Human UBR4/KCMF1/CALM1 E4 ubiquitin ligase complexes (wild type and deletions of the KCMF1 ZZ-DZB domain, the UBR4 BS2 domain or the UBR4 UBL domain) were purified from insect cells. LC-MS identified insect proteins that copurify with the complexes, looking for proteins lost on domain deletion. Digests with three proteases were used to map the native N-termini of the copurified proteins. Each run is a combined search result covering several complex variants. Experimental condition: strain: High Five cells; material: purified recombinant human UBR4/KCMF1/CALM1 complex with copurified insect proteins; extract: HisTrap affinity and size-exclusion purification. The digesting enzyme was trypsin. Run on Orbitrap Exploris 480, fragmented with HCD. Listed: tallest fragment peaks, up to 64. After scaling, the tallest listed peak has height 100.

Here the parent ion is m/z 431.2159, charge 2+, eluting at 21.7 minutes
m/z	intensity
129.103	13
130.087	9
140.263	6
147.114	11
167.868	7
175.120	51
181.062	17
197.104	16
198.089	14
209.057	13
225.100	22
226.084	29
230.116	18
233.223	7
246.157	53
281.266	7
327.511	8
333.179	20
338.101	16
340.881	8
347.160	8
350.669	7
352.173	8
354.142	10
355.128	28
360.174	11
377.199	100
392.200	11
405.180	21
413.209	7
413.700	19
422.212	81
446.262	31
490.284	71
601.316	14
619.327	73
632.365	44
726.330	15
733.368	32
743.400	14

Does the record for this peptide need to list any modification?
Nope.

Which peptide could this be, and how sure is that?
{"QNELMAR": "99%"}

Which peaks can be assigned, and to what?
y1 +R 175.120; y2 +A 246.157; y3 +M 377.199; y4 +L 490.284; y5 +E 619.327; y6 +N 733.368; y3-NH3 360.174; y5-H2O 601.316; b2-H2O 225.100; b2-NH3 226.084; b3-H2O 354.142; b3-NH3 355.128; precursor-H2O(2+) 422.212

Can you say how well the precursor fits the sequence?
Computed m/z 431.2160, giving -0.2 ppm error.

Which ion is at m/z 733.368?
m/z 733.368 is identified as y6, representing the last 6 residues (NELMAR), charge 1+.